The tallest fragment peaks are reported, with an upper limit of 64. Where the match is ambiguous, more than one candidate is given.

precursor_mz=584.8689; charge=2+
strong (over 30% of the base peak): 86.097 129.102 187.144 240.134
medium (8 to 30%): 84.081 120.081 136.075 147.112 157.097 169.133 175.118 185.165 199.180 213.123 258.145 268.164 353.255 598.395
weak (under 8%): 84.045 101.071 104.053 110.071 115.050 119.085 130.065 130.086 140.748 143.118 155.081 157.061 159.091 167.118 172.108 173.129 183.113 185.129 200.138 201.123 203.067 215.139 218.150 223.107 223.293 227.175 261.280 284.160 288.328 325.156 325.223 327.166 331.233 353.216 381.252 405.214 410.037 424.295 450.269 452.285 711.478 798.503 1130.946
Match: GVTISLPGLIAK, probability 99%
Calculated monoisotopic mass: 1167.7227 Da
Mass error: +0.5 ppm
Intensity explained: 71%
Bond coverage: 8 of 11
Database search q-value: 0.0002
Organism: Priestia megaterium
Assigned peaks: y1 147.112, y2 218.150, y3 331.233, y6 598.395, y7 711.478, y8 798.503, b2 157.097, b3 258.145, y1-NH3 130.086, y2-H2O 200.138, y2-NH3 201.123, b3-H2O 240.134, b4-H2O 353.216, a2 129.102, int(PG) 155.081, int(IA) 185.129, int(TI-CO) 187.144, int(LI-CO) 199.180, int(TI) 215.139, int(LI) 227.175, int(LPG) 268.164, int(LPGL) 381.252, int(PGLIA) 452.285, Imm-K-NH3 84.081, Imm-L/I 86.097

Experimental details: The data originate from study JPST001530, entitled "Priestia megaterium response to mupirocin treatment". Biological source: Priestia megaterium NBRC 15308 = ATCC 14581. The sample: strain: NBRC 15308 (ATCC 14581). Digestion enzyme: trypsin. MS/MS acquired on Q Exactive.